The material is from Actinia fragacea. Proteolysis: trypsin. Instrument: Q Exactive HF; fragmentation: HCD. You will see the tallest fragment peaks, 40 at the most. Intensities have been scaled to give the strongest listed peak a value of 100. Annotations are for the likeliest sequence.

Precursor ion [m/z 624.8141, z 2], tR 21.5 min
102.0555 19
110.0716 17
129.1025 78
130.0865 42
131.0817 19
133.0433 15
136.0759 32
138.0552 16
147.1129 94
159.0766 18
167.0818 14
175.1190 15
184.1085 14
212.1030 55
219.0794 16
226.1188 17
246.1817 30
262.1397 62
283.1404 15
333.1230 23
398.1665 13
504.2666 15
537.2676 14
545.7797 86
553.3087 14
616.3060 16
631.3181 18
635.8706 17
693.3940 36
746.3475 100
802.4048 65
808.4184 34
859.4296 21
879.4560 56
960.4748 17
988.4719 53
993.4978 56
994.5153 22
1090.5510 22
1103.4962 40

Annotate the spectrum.
y1 at 147.1129, y2 at 246.1817, y6 at 693.3940, y7 at 808.4184, y8 at 879.4560, y9 at 993.4978, y10 at 1090.5510, y10^2+ at 545.7797, b2 at 159.0766, y1-H2O at 129.1025, y1-NH3 at 130.0865, y10-NH3^2+ at 537.2676, a2 at 131.0817, parent-NH3^2+ at 616.3060, internal PN-CO at 184.1085, internal PN at 212.1030, internal PNA at 283.1404, internal PNAD at 398.1665, Imm-Y at 136.0759

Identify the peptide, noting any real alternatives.
1. GTPNADGQYVVK [99%]

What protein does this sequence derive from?
Costars family protein v1g158749-like (LOC116299369, A0A6P8I5P4, Actinia tenebrosa), residues 18 to 29.

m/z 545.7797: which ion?
For m/z 545.7797, the assignment is y10^2+: the last 10 residues (PNADGQYVVK), charge 2+.

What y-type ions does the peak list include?
y1, y2, y6, y7, y8, y9 and y10.

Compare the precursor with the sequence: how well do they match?
The calculated m/z comes out at 624.8146, for an error of -0.8 ppm.